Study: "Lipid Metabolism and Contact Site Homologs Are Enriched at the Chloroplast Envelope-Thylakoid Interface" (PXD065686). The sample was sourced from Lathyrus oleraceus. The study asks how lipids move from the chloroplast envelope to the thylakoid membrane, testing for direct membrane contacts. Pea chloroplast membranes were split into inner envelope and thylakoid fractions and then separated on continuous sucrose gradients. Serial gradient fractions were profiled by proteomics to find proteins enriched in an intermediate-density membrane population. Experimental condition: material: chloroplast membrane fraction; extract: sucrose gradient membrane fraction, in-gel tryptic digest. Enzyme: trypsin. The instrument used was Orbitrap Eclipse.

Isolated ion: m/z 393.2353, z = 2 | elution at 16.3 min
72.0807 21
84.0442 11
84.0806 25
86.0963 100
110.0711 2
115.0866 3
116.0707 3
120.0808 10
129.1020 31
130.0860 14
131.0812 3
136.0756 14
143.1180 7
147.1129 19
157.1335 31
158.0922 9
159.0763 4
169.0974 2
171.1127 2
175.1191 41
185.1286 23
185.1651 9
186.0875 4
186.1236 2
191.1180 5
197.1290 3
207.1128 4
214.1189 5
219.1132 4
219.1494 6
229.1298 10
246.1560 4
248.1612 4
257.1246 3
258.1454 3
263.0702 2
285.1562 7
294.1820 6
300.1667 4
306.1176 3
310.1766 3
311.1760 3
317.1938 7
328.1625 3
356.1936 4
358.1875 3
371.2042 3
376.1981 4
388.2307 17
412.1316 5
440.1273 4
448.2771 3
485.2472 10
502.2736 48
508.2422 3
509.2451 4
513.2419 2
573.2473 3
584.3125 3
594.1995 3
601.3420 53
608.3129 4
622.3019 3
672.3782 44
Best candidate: IAVNAAAR
Match confidence: secure
Could also be: none in contention
Calculated monoisotopic mass: 784.4555 Da
Precursor error: +0.6 ppm
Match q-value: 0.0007
Observed mass: 784.456 Da
Order taken from the database: none
Assignments:
72.0807 21 V immonium
84.0442 11 none
84.0806 25 none
86.0963 100 L/I immonium
110.0711 2 none
115.0866 3 none
116.0707 3 none
120.0808 10 none
129.1020 31 none
130.0860 14 none
131.0812 3 none
136.0756 14 none
143.1180 7 internal AV-CO
147.1129 19 none
157.1335 31 a2
158.0922 9 y1-NH3
159.0763 4 none
169.0974 2 none
171.1127 2 internal AV
175.1191 41 y1
185.1286 23 b2
185.1651 9 none
186.0875 4 internal NA
186.1236 2 internal VN-CO
191.1180 5 none
197.1290 3 none
207.1128 4 none
214.1189 5 internal VN
219.1132 4 none
219.1494 6 none
229.1298 10 y2-NH3
246.1560 4 y2
248.1612 4 none
257.1246 3 internal NAA
258.1454 3 none
263.0702 2 none
285.1562 7 internal AVN
294.1820 6 none
300.1667 4 y3-NH3
306.1176 3 none
310.1766 3 none
311.1760 3 none
317.1938 7 y3
328.1625 3 internal NAAA
356.1936 4 internal AVNA
358.1875 3 none
371.2042 3 y4-NH3
376.1981 4 none
388.2307 17 y4
412.1316 5 none
440.1273 4 none
448.2771 3 none
485.2472 10 y5-NH3
502.2736 48 y5
508.2422 3 none
509.2451 4 none
513.2419 2 none
573.2473 3 none
584.3125 3 y6-NH3
594.1995 3 none
601.3420 53 y6
608.3129 4 none
622.3019 3 none
672.3782 44 y7